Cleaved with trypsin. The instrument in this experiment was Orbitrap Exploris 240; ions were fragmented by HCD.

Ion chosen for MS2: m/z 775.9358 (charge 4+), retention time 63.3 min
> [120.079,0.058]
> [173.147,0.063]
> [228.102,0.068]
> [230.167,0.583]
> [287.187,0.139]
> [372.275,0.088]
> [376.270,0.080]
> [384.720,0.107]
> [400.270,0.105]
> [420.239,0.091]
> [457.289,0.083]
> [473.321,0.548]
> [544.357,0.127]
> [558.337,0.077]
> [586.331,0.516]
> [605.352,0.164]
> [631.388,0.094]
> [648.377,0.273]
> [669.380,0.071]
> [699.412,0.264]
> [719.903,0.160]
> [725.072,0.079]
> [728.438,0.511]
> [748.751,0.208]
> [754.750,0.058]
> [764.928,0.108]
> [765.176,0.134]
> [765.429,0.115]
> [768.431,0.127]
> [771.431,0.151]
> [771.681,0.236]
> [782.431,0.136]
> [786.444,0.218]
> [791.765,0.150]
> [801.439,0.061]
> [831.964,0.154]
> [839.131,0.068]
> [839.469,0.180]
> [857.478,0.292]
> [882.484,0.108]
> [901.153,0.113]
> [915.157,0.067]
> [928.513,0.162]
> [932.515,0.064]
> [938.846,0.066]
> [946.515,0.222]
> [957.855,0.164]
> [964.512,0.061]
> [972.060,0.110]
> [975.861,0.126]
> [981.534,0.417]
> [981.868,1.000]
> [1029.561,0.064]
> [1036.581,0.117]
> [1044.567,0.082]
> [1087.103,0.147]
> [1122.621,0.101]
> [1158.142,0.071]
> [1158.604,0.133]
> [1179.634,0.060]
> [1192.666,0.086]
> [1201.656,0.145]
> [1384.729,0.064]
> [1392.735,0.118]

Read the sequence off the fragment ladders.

The precursor at m/z 775.9358 with charge 4+ has a neutral mass of 3099.714 Da.

The y series is read from the C-terminus and starts from water plus a proton (19.018):
y1 376.270: +357.252 = K(+229.16)
y2 473.321: +97.051 = P
y3 544.357: +71.036 = A
y4 631.388: +87.031 = S
y5 728.438: +97.050 = P
Intact peptide (MH+) less the final y ion: 2372.28 = an unresolved gap

Take a proton (1.007) as the start and read the b series from the N-terminus:
b1 287.187: +286.180 = G with the terminal +229.16
b2 400.270: +113.083 = L/I
b3 457.289: +57.019 = G
b4 586.331: +129.042 = E
b5 699.412: +113.081 = L/I
b6 786.444: +87.032 = S
b7 857.478: +71.034 = A
b8 928.513: +71.035 = A
b9 1029.561: +101.048 = T
b10 1158.604: +129.043 = E

From b 1158.604, y 728.438 and the neutral mass: 1214.69 = an unresolved gap

Putting the steps together: (+229.16)-GLGELSAATE<gap 1214.69>PSAPK(+229.16). This is not a full sequence. Any L could be I.

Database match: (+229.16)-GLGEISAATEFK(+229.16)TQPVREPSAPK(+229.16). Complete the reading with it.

Gap 1214.69 -> FK(+229.16)TQPVRE (1214.697)
Total: 3099.754 Da calculated, 3099.714 Da from the precursor.

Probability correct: 99%
Assignments:
230.167: whole tag
473.321: y2
586.331: b4
728.438: y5
857.478: b7
648.377: y13(3+)
699.412: b5
771.681: precursor-NH3(4+)
946.515: b14(2+)
786.444: b6
748.751: b17(3+)
839.469: b7-H2O
605.352: y9(2+)
928.513: b8
719.903: y11(2+)
831.964: b12(2+)
771.431: precursor-H2O(4+)
791.765: b18(3+)
1087.103: y15(2+)
1201.656: y18(2+)
287.187: b1
1158.604: b10
544.357: y3
768.431: b6-H2O
1036.581: y14(2+)
901.153: y21(3+)
972.060: y13(2+)
882.484: b13(2+)
400.270: b2
1122.621: b17(2+)
631.388: y4
420.239: y6-H2O(2+)
372.275: a2
1192.666: y9-NH3
457.289: b3
1044.567: b16(2+)
376.270: y1
725.072: y15(3+)
558.337: a4
669.380: y10(2+)
1158.142: y17(2+)
839.131: y19(3+)
938.846: y22(3+)
1029.561: b9
801.439: y18(3+)
120.079: imm(F)